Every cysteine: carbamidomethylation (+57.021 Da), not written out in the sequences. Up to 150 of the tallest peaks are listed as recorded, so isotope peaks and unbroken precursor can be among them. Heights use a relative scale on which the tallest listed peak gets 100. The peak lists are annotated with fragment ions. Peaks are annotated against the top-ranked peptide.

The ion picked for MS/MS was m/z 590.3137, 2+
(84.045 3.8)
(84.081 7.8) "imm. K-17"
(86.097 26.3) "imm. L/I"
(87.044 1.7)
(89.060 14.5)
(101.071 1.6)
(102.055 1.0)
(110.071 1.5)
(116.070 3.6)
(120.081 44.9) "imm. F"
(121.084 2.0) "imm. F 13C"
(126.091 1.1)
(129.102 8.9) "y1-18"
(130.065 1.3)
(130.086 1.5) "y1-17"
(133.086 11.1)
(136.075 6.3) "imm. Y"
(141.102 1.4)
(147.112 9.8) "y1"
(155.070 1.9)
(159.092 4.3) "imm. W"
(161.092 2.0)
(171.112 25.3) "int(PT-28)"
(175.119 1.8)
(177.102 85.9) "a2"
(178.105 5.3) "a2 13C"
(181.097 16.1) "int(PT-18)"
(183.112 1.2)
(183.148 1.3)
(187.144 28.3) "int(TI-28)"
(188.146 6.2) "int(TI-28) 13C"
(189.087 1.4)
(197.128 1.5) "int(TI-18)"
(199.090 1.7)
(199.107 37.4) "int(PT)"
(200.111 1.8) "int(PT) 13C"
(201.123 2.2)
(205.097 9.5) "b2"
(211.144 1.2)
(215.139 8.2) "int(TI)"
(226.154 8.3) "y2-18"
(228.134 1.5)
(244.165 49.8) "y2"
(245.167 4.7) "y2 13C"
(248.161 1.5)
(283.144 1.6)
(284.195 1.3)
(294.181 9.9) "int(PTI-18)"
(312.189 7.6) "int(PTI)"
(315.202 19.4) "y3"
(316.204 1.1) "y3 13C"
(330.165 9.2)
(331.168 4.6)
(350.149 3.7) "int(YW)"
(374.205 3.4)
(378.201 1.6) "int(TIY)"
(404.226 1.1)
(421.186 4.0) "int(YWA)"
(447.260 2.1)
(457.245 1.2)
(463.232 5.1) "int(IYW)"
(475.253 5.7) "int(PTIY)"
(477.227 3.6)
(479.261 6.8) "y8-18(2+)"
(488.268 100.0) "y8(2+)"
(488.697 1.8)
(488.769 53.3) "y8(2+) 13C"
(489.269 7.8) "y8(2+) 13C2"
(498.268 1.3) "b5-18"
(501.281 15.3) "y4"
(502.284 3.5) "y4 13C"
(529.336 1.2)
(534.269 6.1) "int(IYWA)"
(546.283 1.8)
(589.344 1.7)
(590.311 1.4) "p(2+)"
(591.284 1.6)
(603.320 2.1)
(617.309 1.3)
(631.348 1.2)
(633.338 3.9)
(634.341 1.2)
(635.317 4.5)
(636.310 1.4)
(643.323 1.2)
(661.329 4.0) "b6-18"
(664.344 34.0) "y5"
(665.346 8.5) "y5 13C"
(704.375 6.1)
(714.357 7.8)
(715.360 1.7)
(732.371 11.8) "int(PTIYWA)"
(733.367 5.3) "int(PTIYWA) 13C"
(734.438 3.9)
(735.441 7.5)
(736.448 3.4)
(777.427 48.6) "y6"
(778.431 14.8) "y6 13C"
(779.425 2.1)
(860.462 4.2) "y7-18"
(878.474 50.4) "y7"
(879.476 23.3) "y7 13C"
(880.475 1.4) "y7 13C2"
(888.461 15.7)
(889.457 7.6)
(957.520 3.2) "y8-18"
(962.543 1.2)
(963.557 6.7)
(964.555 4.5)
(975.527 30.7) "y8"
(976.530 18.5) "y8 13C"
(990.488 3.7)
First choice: GFPTIYWAPK
How sure: 99%
Lower-ranked matches: n/a
Calculated mass: 1178.6124 Da
Precursor error: +0.4 ppm
Cleavages seen: 8 of 9
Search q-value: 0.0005
Observed mass: 1178.613 Da
Residues the ladder does not order: G1-F2

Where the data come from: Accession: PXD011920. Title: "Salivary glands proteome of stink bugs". Recorded for this sample: material: salivary glands (mature females); extract: soluble protein, trypsin digest. The digestion used trypsin. The data come from Q Exactive Plus.